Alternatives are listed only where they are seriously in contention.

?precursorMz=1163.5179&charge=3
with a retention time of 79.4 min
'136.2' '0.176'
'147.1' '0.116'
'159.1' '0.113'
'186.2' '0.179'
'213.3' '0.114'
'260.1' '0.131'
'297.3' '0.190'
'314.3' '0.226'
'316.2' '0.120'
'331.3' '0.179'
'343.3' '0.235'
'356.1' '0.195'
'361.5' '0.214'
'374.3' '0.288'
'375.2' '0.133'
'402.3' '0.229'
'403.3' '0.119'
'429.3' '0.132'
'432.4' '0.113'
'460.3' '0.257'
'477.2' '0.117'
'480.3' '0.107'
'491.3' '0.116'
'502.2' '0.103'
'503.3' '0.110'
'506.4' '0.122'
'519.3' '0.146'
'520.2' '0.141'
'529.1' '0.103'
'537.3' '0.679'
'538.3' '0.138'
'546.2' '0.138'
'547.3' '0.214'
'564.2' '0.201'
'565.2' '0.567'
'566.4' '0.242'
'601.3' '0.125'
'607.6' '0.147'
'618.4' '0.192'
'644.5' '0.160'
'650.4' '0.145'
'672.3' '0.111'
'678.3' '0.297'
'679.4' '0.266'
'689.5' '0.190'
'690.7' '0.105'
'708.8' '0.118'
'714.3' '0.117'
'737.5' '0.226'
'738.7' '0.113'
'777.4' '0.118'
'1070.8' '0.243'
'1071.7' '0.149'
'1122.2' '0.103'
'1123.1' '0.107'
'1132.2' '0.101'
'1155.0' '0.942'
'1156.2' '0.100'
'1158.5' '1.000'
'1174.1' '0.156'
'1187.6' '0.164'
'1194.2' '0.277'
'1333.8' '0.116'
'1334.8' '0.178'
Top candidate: SSWVM[+15.9949]TC[+57.0215]AYAPSGNYVAC[+57.0215]GGLDN[+0.9840]IC[+57.0215]SIYNLK
Confidence: possible, 40%
Alternatives: SSWVM[+15.9949]TC[+57.0215]AYAPSGN[+0.9840]YVAC[+57.0215]GGLDNIC[+57.0215]SIYNLK (unlikely, 35%); SSWVM[+15.9949]TC[+57.0215]AYAPSGNYVAC[+57.0215]GGLDNIC[+57.0215]SIYNLK with an M+1 precursor (unlikely, 5%)
Interpreted peaks, assuming the first: 1158.5 -> y21²⁺, 537.3 -> y4, 374.3 -> y3, 1194.2 -> y22²⁺, 460.3 -> b4, 737.5 -> y6, 136.2 -> imm Y, 519.3 -> y4-H2O, 650.4 -> y5, 538.3 -> y4 13C, 260.1 -> y2, 147.1 -> y1 or a2, 159.1 -> imm W

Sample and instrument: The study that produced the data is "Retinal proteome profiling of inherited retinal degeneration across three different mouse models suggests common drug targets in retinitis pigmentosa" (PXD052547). The sample was obtained from Mus musculus. The sample: material: retina; genotype: RhoP23H/WT heterozygous; health: retinitis pigmentosa model (autosomal dominant). Proteolysis: trypsin. Setup: Orbitrap Fusion Lumos, HCD. Fragment masses are of low resolution, good to about 0.5 m/z.